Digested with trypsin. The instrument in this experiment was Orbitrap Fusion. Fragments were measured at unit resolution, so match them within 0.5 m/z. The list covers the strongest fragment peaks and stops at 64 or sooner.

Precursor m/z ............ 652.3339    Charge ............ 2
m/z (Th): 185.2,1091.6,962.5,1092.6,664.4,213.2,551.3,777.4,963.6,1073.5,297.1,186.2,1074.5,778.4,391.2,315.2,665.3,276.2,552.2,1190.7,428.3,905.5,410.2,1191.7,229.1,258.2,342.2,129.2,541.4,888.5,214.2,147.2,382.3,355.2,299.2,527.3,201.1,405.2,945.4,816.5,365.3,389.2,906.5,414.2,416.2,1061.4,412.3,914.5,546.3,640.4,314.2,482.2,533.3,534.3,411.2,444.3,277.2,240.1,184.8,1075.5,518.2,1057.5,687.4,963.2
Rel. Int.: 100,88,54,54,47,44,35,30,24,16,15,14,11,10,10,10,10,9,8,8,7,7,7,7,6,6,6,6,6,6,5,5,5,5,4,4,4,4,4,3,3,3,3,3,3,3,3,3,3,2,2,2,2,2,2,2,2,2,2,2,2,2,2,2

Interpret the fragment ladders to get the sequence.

The precursor m/z of 652.3339 at charge 2+ translates to a neutral mass of 1302.653 Da.

Series: y; read from: C-terminus; start: water plus a proton (19.018):
y1 147.2: +128.2 = K/Q
y2 276.2: +129.0 = E
y3 391.2: +115.0 = D
y4 551.3: +160.1 = C(+57.02)
y5 664.4: +113.1 = L/I
y6 777.4: +113.0 = L/I
y7 905.5: +128.1 = K/Q
y8 962.5: +57.0 = G
y9 1091.6: +129.1 = E
y10 1190.7: +99.1 = V
Going from the last y ion to the whole peptide (MH+): 113.0 = L/I

b series, N-terminal residue first, counted from a proton (1.007):
b2 213.2: +212.2 = possibly D + P, or L/I + V (order not shown)
b3 342.2: +129.0 = E
b5 527.3: +185.1 = possibly A + N, or G + K/Q (order not shown)
b6 640.4: +113.1 = L/I

The peptide comes out as LVEGQILC[Carbamidomethyl]DEK, calculated mass 1302.649 Da. The masses do not tell L from I or K from Q, so that choice is not read from the ladders.

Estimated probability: 99%
Labelled peaks: 129.2 y1-18, 147.2 y1, 185.2 a2, 213.2 b2, 258.2 y2-18, 276.2 y2, 314.2 a3, 342.2 b3, 382.3 b4-17, 391.2 y3, 527.3 b5, 533.3 y4-18, 546.3 y9(2+), 551.3 y4, 552.2 y4 iso1, 640.4 b6, 664.4 y5, 665.3 y5 iso1, 777.4 y6, 778.4 y6 iso1, 888.5 y7-17, 905.5 y7, 906.5 y7 iso1, 945.4 y8-17, 962.5 y8, 1073.5 y9-18, 1091.6 y9, 1092.6 y9 iso1, 1190.7 y10, 1191.7 y10 iso1